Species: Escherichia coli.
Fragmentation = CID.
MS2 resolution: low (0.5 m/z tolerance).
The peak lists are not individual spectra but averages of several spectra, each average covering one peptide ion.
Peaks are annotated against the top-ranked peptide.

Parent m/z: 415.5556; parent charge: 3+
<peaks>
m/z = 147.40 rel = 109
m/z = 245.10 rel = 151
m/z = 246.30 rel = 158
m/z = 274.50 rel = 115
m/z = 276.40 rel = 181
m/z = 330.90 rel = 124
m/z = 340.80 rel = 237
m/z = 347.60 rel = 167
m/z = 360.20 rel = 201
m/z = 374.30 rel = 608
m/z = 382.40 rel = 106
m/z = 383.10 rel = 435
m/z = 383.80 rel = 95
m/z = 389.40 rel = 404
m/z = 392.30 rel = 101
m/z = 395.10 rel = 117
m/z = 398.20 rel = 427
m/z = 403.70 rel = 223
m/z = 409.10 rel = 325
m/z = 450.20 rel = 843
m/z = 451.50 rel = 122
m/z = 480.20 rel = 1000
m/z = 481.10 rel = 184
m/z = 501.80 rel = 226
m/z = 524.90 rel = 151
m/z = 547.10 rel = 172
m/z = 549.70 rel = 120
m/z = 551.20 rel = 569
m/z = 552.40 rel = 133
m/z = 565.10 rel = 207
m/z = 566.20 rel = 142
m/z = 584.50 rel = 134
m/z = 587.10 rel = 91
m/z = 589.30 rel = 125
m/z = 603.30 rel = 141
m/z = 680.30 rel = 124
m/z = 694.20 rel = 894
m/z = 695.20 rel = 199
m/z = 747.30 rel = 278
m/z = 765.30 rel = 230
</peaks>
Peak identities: 409.10 (y3 +YVK) | 480.20 (y4 +A) | 551.20 (y5 +A) | 680.30 (y6 +E) | 340.80 (y6^2+) | 398.20 (y7^2+ +D) | 524.90 (y10^2+ +PGV) | 450.20 (b5) | 694.20 (b7 +DE) | 347.60 (b7^2+) | 765.30 (b8 +A) | 383.10 (b8^2+) | 549.70 (b11^2+ +AYV) | 747.30 (b8-H2O) | 374.30 (b8-H2O^2+) | 481.10 (y4 13C) | 695.20 (b7 13C)
Interpretation: VPPGVDEAAYVK
Certainty: 0.99
Mods: none | Calculated monoisotopic mass: 1243.6449 Da | Backbone bonds with an ion: 7 of 11 | From protein: Aconitate hydratase B (acnB, P36683) | Position in protein: 53-64